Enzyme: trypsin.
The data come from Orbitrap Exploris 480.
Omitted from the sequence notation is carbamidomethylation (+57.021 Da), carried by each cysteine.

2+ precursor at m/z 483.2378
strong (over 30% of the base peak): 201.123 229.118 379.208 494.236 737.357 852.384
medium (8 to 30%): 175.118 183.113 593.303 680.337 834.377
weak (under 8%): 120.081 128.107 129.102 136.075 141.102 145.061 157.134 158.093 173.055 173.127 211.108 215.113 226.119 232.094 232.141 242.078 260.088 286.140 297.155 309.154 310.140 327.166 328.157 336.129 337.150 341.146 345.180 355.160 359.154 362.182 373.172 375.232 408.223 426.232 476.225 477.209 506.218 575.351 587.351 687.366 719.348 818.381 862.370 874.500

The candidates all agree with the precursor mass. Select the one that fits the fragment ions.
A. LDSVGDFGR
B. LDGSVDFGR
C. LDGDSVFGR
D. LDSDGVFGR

Option B. Per candidate, the matched b and y ions number 7 for A, 12 for B, 8 for C and 6 for D.

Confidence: confident
Fragment assignments: 120.08 (Imm-F), 145.06 (int. GS), 158.09 (y(1)-NH3), 173.06 (int. DG), 175.12 (y(1)), 201.12 (a(2)), 211.11 (b(2)-H2O), 215.11 (y(2)-NH3), 229.12 (b(2)), 232.14 (y(2)), 242.08 (int. DGS-H2O), 260.09 (int. DGS), 286.14 (b(3)), 297.16 (y(5)^2), 345.18 (a(4)), 355.16 (b(4)-H2O), 359.15 (int. DGSV), 362.18 (y(3)-NH3), 373.17 (b(4)), 379.21 (y(3)), 476.23 (y(4)-H2O), 477.21 (y(4)-NH3), 494.24 (y(4)), 593.30 (y(5)), 680.34 (y(6)), 719.35 (y(7)-H2O), 737.36 (y(7)), 834.38 (y(8)-H2O), 852.38 (y(8))